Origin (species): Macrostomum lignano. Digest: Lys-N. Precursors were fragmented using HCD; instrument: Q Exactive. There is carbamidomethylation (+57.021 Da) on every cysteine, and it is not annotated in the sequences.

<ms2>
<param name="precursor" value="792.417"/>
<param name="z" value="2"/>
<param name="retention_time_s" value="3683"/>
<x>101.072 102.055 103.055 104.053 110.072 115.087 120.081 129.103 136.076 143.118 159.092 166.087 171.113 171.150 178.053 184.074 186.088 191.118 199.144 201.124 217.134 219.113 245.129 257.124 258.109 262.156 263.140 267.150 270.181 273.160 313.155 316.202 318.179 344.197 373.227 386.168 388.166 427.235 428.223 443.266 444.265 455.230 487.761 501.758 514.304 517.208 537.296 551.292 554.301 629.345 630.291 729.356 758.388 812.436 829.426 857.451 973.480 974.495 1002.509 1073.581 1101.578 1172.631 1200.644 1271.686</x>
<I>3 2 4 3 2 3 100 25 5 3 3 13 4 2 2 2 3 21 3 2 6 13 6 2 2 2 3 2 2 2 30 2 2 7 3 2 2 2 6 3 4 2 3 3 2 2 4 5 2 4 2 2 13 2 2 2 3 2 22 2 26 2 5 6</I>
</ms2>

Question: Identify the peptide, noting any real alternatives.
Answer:
- KLMAGQEPFVVAFF | near certain, 99%

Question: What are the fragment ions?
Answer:
imm Q	101.072
imm E	102.055
imm M	104.053
imm F	120.081
internal-VA-CO	143.118
y1	166.087
internal-VA	171.113
internal-VV-CO	171.150
internal-GQ	186.088
internal-AF-CO	191.118
internal-VV	199.144
internal-PF-CO	217.134
internal-AF	219.113
internal-PF	245.129
internal-AGQ	257.124
internal-QE	258.109
internal-VVA	270.181
y2	313.155
internal-VAF	318.179
internal-PFV	344.197
b3	373.227
internal-AGQE	386.168
internal-MAGQ	388.166
b4-NH3	427.235
b8^2	428.223
internal-PFVV	443.266
b4	444.265
b9^2	501.758
internal-PFVVA	514.304
b10^2	551.292
b6	629.345
b7	758.388
b9	1002.509
a10	1073.581
b10	1101.578
b11	1200.644
b12	1271.686

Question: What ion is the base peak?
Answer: For m/z 120.081, the assignment is imm F: the immonium ion of phenylalanine.

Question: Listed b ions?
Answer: b3, b4, b6, b7, b8, b9, b10, b11 and b12.

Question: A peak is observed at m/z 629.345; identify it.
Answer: m/z 629.345 corresponds to b6, i.e. the first 6 residues (KLMAGQ), charge 1+.